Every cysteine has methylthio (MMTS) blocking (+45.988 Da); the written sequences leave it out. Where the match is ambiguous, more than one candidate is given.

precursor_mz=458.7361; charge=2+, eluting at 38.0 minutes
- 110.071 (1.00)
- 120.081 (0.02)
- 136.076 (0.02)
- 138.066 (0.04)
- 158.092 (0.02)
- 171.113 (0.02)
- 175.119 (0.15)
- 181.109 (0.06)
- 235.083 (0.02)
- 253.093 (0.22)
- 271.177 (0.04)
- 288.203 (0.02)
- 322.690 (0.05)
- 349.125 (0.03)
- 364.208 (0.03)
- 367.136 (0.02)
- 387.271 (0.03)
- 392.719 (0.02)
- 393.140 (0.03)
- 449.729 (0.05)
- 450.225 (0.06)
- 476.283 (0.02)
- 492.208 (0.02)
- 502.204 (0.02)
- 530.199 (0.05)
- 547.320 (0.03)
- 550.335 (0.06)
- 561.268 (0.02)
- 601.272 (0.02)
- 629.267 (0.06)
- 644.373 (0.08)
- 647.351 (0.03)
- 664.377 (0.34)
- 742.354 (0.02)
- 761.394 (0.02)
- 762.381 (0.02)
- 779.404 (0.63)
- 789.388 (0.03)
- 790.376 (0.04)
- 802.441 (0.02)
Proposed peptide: HSRCIVR, probability 40%; else HSRCVIR, probability 30%
Two adjacent residues could be the other way round.
Measured neutral mass: 915.458 Da
Marked peaks for the first candidate:
imm. H: 110.07
y1-NH3: 158.09
y1: 175.12
y3: 387.27
internal SRC: 393.14
parent-H2O++: 449.73
parent-NH3++: 450.23
a4: 502.20
b4: 530.20
b6: 742.35
y6-H2O: 761.39
y6-NH3: 762.38
y6: 779.40

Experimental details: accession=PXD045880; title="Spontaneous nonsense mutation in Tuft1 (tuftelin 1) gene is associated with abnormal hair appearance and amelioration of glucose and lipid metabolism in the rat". Source species: Rattus norvegicus. Sample details: strain: BXH6 recombinant inbred; material: liver; genotype: wild type. The proteins had been digested by trypsin. Mass spectrometer: Orbitrap Exploris 480. Fragmentation method: HCD.